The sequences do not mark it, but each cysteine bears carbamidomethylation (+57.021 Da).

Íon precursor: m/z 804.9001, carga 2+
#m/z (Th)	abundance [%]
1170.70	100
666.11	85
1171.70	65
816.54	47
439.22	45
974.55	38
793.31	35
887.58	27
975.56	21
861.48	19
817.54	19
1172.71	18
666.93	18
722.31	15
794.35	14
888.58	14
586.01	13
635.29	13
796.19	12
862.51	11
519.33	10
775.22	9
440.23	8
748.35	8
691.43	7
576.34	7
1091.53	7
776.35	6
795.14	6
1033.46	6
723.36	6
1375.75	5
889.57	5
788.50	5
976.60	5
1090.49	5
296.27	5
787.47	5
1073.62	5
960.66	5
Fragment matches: 519.33 is y5+, 816.54 is y8+ +PTV, 887.58 is y9+ +A, 974.55 is y10+ +S, 1073.62 is y11+ +V, 1170.70 is y12+ +P, 586.01 is y12++, 666.11 is y13++ +C, 439.22 is b3+ +DYC, 635.29 is b5+ +PV, 722.31 is b6+ +S, 793.31 is b7+ +A, 1090.49 is b10+ +PTV, 1375.75 is b13+ +SVV, 775.22 is b7-H2O+, 796.19 is precursor-H2O++, 440.23 is b3+ isotope, 723.36 is b6+ isotope, 794.35 is b7+ isotope, 817.54 is y8+ isotope, 888.58 is y9+ isotope, 975.56 is y10+ isotope, 1171.70 is y12+ isotope
Call: DYCPVSAPTVSVVSK (high, 99%)
Modifications: only the fixed ones; Molecular formula: C70H113N17O24S; Backbone bonds with an ion: 8 of 14; Peptide ends: one end was not made by the enzyme; Order not fixed by the main ion series: D1-Y2, P8-V10, S11-V13, S14-K15

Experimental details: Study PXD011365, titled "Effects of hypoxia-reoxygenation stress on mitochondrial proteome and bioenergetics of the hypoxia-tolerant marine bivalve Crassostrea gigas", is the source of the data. This one is from Magallana gigas. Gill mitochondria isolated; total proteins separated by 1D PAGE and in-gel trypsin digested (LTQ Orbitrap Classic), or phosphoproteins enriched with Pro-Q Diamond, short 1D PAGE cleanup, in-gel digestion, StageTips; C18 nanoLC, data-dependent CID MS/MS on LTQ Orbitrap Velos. Sample conditions: material: gill mitochondria; extract: phosphoprotein-enriched mitochondrial proteins. Peptides were generated by digestion with trypsin. Precursor fragmentation: CID. Fragment m/z values are accurate only to about 0.5.